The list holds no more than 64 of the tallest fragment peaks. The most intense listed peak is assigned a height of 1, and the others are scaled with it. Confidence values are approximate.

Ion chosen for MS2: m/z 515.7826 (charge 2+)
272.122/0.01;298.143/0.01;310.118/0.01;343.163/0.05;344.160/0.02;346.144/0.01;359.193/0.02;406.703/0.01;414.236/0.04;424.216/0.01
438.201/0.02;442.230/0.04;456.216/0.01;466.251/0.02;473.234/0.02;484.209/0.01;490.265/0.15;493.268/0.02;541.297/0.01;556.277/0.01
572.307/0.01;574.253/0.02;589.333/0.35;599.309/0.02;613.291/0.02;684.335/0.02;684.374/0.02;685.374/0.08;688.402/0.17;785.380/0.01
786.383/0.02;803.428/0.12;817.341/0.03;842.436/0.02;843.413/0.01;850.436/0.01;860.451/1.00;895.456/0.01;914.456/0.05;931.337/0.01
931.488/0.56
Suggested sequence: VAGDVVNQTK (prob. 99%)
Chemical formula: C43H75N13O16
Monoisotopic mass: 1029.5455 Da
Mass error: +5.0 ppm
Cleavages seen: 6 of 9
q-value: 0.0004
Protein: Uncharacterized protein (BOH78_1578, A0A099P8V7)
Annotated peaks:
272.122/0.01 = unknown;298.143/0.01 = unknown;310.118/0.01 = unknown;343.163/0.05 = b(4);344.160/0.02 = int(NQT);346.144/0.01 = unknown;359.193/0.02 = y(3)-NH3;406.703/0.01 = unknown;414.236/0.04 = a(5);424.216/0.01 = unknown
438.201/0.02 = unknown;442.230/0.04 = b(5);456.216/0.01 = unknown;466.251/0.02 = y(9)^2+;473.234/0.02 = y(4)-NH3;484.209/0.01 = unknown;490.265/0.15 = y(4);493.268/0.02 = unknown;541.297/0.01 = b(6);556.277/0.01 = unknown
572.307/0.01 = y(5)-NH3;574.253/0.02 = unknown;589.333/0.35 = y(5);599.309/0.02 = unknown;613.291/0.02 = unknown;684.335/0.02 = unknown;684.374/0.02 = unknown;685.374/0.08 = unknown;688.402/0.17 = y(6);785.380/0.01 = unknown
786.383/0.02 = unknown;803.428/0.12 = y(7);817.341/0.03 = unknown;842.436/0.02 = y(8)-H2O;843.413/0.01 = unknown;850.436/0.01 = unknown;860.451/1.00 = y(8);895.456/0.01 = unknown;914.456/0.05 = y(9)-NH3;931.337/0.01 = unknown
931.488/0.56 = y(9)

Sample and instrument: The study covers Pichia kudriavzevii and Pichia kluyveri. Sample conditions: material: cells from culture; treatment: mono-culture. Enzyme used for proteolysis: trypsin. Which instrument? timsTOF Pro.